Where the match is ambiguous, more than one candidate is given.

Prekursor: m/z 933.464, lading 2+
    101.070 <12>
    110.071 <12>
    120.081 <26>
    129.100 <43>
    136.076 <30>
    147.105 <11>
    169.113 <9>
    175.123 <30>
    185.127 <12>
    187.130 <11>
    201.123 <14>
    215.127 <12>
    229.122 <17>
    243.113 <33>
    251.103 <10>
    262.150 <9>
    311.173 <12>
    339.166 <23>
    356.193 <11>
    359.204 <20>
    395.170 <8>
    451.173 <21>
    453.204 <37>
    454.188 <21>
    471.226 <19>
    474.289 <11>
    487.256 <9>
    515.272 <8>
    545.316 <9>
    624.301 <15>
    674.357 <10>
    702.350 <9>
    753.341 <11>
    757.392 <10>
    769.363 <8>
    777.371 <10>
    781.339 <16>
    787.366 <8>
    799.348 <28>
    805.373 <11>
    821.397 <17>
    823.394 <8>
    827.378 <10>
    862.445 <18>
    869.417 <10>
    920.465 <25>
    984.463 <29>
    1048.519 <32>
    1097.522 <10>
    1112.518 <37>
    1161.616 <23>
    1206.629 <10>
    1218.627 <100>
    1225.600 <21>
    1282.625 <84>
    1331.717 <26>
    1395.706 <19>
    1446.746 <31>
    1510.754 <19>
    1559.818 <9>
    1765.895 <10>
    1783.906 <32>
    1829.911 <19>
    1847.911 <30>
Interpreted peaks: 474.289 y3+ +WLR; 545.316 y4+ +A; 674.357 y5+ +E; 821.397 y6+ +M[Oxidation]; 984.463 y7+ +Y; 1112.518 y8+ +Q; 1225.600 y9+ +L; 1282.625 y10+ +G; 1395.706 y11+ +I; 1510.754 y12+ +D; 243.113 b2+ +QN; 356.193 b3+ +L; 471.226 b4+ +D; 920.465 y7-CH4SO+; 1048.519 y8-CH4SO+; 1218.627 y10-CH4SO+; 1331.717 y11-CH4SO+; 1446.746 y12-CH4SO+; 1559.818 y13-CH4SO+; 339.166 b3-NH3+; 453.204 b4-H2O+; 454.188 b4-NH3+; 624.301 b6-NH3+; 101.070 a1+; 136.076 imm(Y)
Assignment: QNLDIGLQYM[Oxidation]EAWLR
How sure: 99%
Modified residues: oxidation on M10 | Matched intensity: 54% | Backbone bonds with an ion: 11 of 14 | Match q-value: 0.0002 | Order taken from the database: Q1-N2, W13-R15

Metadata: The protease used was trypsin.